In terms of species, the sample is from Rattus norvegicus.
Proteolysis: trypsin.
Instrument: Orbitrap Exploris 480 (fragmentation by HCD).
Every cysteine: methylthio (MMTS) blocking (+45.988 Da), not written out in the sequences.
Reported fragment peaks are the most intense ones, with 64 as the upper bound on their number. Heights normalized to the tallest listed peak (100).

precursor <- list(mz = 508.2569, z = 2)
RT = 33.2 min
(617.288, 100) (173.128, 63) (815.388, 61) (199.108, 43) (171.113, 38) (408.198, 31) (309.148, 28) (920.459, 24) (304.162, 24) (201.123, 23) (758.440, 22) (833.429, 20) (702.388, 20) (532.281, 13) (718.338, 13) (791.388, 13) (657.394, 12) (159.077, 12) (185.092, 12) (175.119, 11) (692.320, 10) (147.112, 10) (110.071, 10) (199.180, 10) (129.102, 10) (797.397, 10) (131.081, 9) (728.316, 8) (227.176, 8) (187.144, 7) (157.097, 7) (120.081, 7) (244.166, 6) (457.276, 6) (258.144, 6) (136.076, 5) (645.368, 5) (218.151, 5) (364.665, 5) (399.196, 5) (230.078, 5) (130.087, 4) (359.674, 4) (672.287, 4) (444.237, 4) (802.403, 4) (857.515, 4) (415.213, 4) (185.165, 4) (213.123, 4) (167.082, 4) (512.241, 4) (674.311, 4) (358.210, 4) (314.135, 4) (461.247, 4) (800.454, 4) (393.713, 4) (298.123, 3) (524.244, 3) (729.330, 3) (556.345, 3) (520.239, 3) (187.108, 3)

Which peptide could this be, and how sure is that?
SLPTPTDER
Confidence: 99%

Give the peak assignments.
171.113 int. PT-CO; 173.128 a2; 175.119 y1; 199.108 int. PT; 201.123 b2; 304.162 y2; 309.148 y5++; 314.135 int. PTD; 359.674 y6++; 399.196 y7-H2O++; 408.198 y7++; 520.239 y4; 617.288 y5; 718.338 y6; 815.388 y7
Looks chimeric with: SAVTTVVNPK, 2+, precursor 508.29. Ions: 147.112 y1; 159.077 b2; 244.166 y2; 258.144 b3; 358.210 y3; 457.276 y4; 556.345 y5; 657.394 y6; 758.440 y7; 857.515 y8